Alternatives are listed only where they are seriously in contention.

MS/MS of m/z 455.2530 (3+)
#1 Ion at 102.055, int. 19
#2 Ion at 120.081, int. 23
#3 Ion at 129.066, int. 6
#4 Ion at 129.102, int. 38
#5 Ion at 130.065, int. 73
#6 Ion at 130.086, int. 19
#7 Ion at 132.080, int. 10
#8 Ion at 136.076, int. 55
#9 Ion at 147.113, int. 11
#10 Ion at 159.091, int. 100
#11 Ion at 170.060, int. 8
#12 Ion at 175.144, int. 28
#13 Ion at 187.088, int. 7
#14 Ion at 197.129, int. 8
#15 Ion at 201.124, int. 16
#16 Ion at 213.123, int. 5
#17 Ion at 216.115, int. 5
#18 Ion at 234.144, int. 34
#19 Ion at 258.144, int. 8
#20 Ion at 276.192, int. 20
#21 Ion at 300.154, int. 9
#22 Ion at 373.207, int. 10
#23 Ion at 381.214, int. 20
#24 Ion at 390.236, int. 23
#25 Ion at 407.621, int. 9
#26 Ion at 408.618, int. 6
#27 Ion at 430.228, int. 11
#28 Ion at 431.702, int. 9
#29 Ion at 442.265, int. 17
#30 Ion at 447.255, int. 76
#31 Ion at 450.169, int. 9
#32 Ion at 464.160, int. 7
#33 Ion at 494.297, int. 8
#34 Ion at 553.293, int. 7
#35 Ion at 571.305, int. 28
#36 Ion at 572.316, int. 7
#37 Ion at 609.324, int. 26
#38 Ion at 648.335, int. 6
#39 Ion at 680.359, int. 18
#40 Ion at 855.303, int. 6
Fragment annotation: 147.11 -> y1 | 234.14 -> y2 | 381.21 -> y3 | 494.30 -> y4 | 609.32 -> y5 | 680.36 -> y6 | 258.14 -> b2 | 442.27 -> b4 | 571.31 -> b5 | 129.10 -> y1-H2O | 130.09 -> y1-NH3 | 213.12 -> b4-NH3 2+ | 553.29 -> b5-H2O | 300.15 -> internal LAD | 102.06 -> immonium E | 120.08 -> immonium F
Potential peptides:
- KEALELADIFSK, probability 99%
Formula: C62H102N14O20 | Mass error: -1.7 ppm | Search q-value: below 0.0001 | Neutral mass: 1362.737 Da | Residues whose order the peaks leave open: K1-E2, A3-L4

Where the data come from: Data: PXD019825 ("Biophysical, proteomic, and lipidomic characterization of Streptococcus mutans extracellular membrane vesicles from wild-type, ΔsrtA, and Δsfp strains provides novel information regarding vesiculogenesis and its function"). This sample is of Streptococcus mutans serotype C origin. For digestion, trypsin was used. Instrument for these spectra: Q Exactive HF.